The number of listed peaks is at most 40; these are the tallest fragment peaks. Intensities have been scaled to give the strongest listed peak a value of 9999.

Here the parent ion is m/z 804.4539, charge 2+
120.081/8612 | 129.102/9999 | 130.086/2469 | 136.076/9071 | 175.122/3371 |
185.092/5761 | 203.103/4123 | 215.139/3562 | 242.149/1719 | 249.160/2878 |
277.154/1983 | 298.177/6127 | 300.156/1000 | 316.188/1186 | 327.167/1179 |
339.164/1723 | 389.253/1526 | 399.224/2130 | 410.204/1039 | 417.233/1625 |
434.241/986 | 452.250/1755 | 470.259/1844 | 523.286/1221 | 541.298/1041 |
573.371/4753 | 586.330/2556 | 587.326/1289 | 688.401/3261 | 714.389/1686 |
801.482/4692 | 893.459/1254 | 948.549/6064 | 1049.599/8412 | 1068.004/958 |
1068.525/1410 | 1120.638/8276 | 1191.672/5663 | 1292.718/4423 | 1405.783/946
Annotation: {"y1": 175.122, "y3": 389.253, "y5": 573.371, "y6": 688.401, "y7": 801.482, "y8": 948.549, "y9": 1049.599, "y10": 1120.638, "y11": 1191.672, "y12": 1292.718, "b2": 203.103, "b3": 316.188, "b4": 417.233, "y11-H2O 2+": 587.326, "b2-H2O": 185.092, "b3-H2O": 298.177, "b4-H2O": 399.224, "b5-H2O": 470.259, "b6-H2O": 541.298, "internal-TL": 215.139, "internal-IDA": 300.156, "imm. F": 120.081}
Best candidate: TTLTAATFIDAIITR, probability 0.99
PTMs: none | Calculated monoisotopic mass: 1606.8930 Da | Mass error: +0.1 ppm | Precursor neutral mass: 1606.893 Da

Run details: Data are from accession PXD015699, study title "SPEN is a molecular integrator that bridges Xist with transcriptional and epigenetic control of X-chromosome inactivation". Species: Mus musculus. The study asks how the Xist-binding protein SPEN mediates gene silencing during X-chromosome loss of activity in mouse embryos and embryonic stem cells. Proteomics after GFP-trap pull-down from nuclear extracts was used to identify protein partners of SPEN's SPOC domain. Conditions of this sample: material: nuclear extract; extract: GFP-trap immunoprecipitate. Digestion enzyme: trypsin. The fragmentation method was HCD, and the measurements were made on Q Exactive HF-X.